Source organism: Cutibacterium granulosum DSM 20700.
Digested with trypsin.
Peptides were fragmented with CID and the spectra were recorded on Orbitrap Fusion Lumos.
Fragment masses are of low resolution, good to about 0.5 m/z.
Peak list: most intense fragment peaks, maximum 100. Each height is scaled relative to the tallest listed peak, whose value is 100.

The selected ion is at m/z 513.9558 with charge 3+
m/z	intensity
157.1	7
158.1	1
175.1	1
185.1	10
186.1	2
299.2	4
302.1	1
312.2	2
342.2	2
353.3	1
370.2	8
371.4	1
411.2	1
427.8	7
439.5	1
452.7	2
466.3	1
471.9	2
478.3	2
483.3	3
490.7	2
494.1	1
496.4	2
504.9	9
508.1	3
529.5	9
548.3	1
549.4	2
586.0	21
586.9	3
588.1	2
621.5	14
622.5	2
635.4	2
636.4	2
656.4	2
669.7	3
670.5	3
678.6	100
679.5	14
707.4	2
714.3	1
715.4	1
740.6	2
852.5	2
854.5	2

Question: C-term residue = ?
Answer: K, lysine.

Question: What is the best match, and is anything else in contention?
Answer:
1. ALNAIDAEASRPALK (prob. 99%)

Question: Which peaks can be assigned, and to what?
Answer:
| m/z | ion |
|---|---|
| 157.1 | a2 |
| 185.1 | b2 |
| 299.2 | b3 |
| 370.2 | b4 |
| 371.4 | b4 iso1 |
| 471.9 | y9++ |
| 483.3 | b5 |
| 508.1 | precursor-H2O+++ |
| 529.5 | y10++ |
| 586.0 | y11++ |
| 621.5 | y12++ |
| 678.6 | y13++ |

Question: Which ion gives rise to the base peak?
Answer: At m/z 678.6 the ion is y13++, which denotes the last 13 residues (NAIDAEASRPALK), charge 2+.